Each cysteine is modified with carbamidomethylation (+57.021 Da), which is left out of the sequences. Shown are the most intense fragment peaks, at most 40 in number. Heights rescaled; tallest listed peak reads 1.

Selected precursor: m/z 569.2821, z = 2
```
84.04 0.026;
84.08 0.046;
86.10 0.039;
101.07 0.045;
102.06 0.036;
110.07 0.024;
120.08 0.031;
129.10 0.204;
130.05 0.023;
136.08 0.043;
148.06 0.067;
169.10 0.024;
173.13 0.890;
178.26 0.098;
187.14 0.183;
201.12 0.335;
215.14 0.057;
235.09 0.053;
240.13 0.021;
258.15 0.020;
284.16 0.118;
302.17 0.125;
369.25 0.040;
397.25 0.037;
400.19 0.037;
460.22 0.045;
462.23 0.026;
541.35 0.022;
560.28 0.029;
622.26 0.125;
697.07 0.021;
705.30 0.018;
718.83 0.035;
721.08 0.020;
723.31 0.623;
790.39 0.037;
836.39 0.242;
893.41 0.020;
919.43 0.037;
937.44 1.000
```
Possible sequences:
1) TVTITCRASE, probability 0.99
Elemental formula: C45H80N14O18S
Calculated mass: 1136.5496 Da
Precursor mass error: +0.1 ppm
Bond coverage: 7 of 9
Precursor neutral mass: 1136.550 Da
Assigned peaks: 937.44: y8, 173.13: a2, 723.31: y6, 201.12: b2, 836.39: y7, 187.14: internal TI-CO, 302.17: b3, 622.26: y5, 284.16: b3-H2O, 148.06: y1, 215.14: internal TI, 235.09: y2, 460.22: y8-H2O 2+, 86.10: Imm-L/I, 919.43: y8-H2O, 397.25: b4-H2O, 102.06: Imm-E, 560.28: precursor-H2O 2+, 84.04: Imm-E-H2O, 462.23: y4, 130.05: y1-H2O, 705.30: y6-H2O

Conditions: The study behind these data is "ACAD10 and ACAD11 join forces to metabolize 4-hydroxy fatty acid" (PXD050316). The sample material stems from Homo sapiens. The sample: material: cell lysate affinity pull-down; extract: anti-HA pull-down. Cleaved with Glu-C. How were the spectra acquired? On Orbitrap Fusion Lumos, using HCD.